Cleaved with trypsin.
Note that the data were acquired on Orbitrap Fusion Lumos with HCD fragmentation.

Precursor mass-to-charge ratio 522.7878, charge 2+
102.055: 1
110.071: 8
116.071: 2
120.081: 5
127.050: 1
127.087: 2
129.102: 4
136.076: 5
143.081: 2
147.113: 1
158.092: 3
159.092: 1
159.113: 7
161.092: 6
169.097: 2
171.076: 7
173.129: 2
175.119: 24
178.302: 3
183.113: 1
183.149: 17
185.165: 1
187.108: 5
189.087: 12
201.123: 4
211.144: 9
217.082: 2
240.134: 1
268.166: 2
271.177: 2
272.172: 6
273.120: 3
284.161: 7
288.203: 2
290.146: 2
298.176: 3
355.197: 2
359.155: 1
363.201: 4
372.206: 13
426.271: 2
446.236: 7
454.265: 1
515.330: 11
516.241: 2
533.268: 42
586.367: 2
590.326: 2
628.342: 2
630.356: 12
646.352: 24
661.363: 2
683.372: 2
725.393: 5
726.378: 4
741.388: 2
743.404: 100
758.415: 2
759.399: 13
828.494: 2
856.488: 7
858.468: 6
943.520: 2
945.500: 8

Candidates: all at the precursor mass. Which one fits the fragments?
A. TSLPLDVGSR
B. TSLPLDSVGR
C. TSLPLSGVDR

Choice C, TSLPLSGVDR. Matched b and y ions stand at 8 for A, 8 for B and 10 for C.

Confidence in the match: secure, 99%
Ions assigned:
158.09	y1-NH3
161.09	a2
171.08	b2-H2O
173.13	internal-SL-CO
175.12	y1
183.11	internal-SL-H2O
183.15	internal-LP-CO
189.09	b2
201.12	internal-SL
211.14	internal-LP
273.12	y2-NH3
284.16	b3-H2O
290.15	y2
298.18	internal-SLP
355.20	internal-PLSG
359.16	internal-SGVD
363.20	y7-H2O++
372.21	y7++
446.24	y4
454.27	internal-PLSGV
516.24	y5-NH3
533.27	y5
628.34	y6-H2O
646.35	y6
725.39	y7-H2O
726.38	y7-NH3
743.40	y7
856.49	y8
943.52	y9